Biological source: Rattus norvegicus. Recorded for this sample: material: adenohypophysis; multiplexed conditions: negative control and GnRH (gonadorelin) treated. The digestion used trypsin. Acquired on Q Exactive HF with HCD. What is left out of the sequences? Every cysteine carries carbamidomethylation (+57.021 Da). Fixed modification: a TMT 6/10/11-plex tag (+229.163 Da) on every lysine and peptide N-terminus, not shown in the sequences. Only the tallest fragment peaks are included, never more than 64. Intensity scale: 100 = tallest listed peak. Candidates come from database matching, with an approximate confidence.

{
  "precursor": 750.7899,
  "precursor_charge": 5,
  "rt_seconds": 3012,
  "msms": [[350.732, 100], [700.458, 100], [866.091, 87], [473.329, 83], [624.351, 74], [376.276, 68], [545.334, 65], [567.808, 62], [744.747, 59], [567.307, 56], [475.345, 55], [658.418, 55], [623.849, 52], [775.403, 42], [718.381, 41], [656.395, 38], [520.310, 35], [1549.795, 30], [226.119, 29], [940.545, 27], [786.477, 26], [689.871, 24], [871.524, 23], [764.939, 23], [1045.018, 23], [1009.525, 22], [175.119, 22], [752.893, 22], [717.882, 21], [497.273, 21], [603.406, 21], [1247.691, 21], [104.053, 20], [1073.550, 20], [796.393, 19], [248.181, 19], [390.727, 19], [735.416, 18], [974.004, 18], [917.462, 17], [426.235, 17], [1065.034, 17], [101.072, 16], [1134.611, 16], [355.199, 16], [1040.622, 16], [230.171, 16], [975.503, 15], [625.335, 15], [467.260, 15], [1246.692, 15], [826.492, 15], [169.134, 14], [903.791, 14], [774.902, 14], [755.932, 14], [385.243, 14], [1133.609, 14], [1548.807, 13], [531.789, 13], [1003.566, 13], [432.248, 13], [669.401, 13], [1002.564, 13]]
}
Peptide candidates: {"MALIQM[Oxidation]GSVEEAVQALIELHNHDLGENHHLR": "fairly confident, 90%"}
Modifications: oxidation on M6 | Molecular formula: C158[13C]4H262N47[15N]O50S2 | Backbone bonds with an ion: 10 of 30 | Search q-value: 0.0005 | Protein's organism: Rattus norvegicus | Neutral mass: 3748.913 Da | Stretches of unproven order: M1-A2, M6-V13, I17-E18, L19-L30
Explained peaks:
mz,ion
101.072,imm Q
104.053,imm M
175.119,y(1)
230.171,intact tag
432.248,b(2)
545.334,b(3)
658.418,b(4)
786.477,b(5)
796.393,y(13)++
917.462,y(15)++
974.004,y(16)++
1009.525,y(17)++
1065.034,y(18)-NH3++
1073.550,y(18)++